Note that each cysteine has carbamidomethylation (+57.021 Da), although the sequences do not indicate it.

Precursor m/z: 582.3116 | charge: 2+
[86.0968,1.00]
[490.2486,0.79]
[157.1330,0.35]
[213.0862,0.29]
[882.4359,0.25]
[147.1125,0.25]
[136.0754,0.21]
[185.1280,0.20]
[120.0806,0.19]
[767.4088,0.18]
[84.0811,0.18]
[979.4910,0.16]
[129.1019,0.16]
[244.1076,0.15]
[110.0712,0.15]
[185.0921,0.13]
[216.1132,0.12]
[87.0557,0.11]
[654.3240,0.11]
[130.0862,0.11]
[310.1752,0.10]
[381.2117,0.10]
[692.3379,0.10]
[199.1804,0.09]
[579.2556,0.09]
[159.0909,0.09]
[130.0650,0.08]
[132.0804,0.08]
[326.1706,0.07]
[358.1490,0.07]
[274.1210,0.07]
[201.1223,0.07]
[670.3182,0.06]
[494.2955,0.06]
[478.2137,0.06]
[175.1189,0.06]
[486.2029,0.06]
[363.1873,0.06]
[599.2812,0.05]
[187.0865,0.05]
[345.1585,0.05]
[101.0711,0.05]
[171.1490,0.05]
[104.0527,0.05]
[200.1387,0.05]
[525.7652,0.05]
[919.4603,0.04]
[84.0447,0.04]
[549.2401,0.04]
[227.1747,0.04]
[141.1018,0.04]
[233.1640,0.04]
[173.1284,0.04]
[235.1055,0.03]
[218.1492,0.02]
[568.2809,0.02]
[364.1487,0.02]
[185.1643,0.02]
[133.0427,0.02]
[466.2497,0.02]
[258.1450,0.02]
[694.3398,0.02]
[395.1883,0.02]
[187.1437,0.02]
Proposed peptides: {"IAPDICIAYK": 0.99}
Elemental formula: C53H86N12O15S
Monoisotopic mass: 1162.6056 Da
Error: +2.6 ppm
Backbone bonds with an ion: 9 of 9
Source protein: Origin recognition complex subunit 3 (ORC3, Q9UBD5)
Protein positions: 625-634
Organism: Homo sapiens
Observed mass: 1162.609 Da
Assignments:
ion	m/z
immonium K-NH3	84.0811
immonium L/I	86.0968
y1-H2O+	129.1019
y1-NH3+	130.0862
immonium C(cam)	133.0427
immonium Y	136.0754
y1+	147.1125
a2+	157.1330
int PD-CO	185.0921
b2+	185.1280
int PD	213.0862
int AY	235.1055
int IC	274.1210
y2+	310.1752
int PDI	326.1706
int CIA	345.1585
y3+	381.2117
int PDIC	486.2029
y8++	490.2486
y4+	494.2955
y9++	525.7652
int PDICI	599.2812
y5+	654.3240
b6+	670.3182
y6+	767.4088
y7+	882.4359
y8+	979.4910

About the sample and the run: The sample was prepared from Homo sapiens. MS/MS fragmentation: HCD.